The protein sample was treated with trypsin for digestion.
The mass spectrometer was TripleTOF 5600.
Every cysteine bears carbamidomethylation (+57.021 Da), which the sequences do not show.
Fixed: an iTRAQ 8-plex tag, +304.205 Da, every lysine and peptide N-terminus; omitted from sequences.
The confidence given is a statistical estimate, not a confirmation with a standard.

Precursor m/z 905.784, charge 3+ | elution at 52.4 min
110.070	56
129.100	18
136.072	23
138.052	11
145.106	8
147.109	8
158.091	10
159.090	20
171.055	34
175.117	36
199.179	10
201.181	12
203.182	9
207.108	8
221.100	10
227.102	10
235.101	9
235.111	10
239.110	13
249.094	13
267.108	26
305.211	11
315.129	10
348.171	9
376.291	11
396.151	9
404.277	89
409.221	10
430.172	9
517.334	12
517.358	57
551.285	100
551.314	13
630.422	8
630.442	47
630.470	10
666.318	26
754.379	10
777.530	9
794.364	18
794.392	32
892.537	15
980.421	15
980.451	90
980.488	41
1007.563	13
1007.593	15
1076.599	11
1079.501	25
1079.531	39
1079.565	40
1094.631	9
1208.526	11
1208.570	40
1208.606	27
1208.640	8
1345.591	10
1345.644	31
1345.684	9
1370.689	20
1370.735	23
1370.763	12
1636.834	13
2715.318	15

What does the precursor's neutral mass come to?
It is 2714.330 Da, since (m/z − 1.00728) × 3 gives that value.

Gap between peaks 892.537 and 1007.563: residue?
The spacing comes out at 115.026. That corresponds to aspartate (D), residue mass 115.027.

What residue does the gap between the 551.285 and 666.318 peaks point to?
The observed gap, 115.033, agrees with the residue mass of aspartate (D), 115.027.

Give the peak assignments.
175.117,y1
409.221,y3
551.285,y5
666.318,y6
794.392,y7
980.451,y8
1079.531,y9
1208.570,y10
1345.644,y11
404.277,b1
517.358,b2
630.442,b3
777.530,b4
892.537,b5
1007.563,b6
1370.735,b9
754.379,b10^2
1636.834,b11
158.091,y1-17
1076.599,b7-18
376.291,a1
2715.318,prec
239.110,internal EH-28
249.094,internal EH-18
267.108,internal EH
315.129,internal QDA
396.151,internal EHE
430.172,internal WQD
110.070,immonium H
159.090,immonium W
305.211,tag ion

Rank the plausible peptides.
1) VLIFDDSFEHEVWQDAASFR, probability 0.99

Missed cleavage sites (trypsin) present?
No missed cleavages.